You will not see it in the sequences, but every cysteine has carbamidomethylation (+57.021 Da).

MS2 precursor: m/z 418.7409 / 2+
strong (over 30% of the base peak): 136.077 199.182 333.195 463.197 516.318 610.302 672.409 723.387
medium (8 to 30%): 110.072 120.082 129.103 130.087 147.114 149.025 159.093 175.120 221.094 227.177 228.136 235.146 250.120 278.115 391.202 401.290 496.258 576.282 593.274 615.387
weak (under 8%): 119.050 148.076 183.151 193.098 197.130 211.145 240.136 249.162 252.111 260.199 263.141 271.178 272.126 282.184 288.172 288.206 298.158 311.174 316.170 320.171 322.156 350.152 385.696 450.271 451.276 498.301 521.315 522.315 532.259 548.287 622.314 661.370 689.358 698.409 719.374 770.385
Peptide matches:
- ILNYWK - toss-up
- LLNYWK - toss-up
Mass alone cannot separate the I and L versions.
Neutral mass: 835.467 Da
Ions assigned under the best match:
147.114 → y1+
333.195 → y2+
496.258 → y3+
610.302 → y4+
723.387 → y5+
227.177 → b2+
129.103 → y1-H2O+
130.087 → y1-NH3+
316.170 → y2-NH3+
593.274 → y4-NH3+
199.182 → a2+
228.136 → int LN
250.120 → int NY-CO
278.115 → int NY
322.156 → int YW-CO
350.152 → int YW
391.202 → int LNY
136.077 → imm Y
159.093 → imm W

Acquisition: The analysed material came from Homo sapiens. Protein cleavage by trypsin. Frag. method: HCD.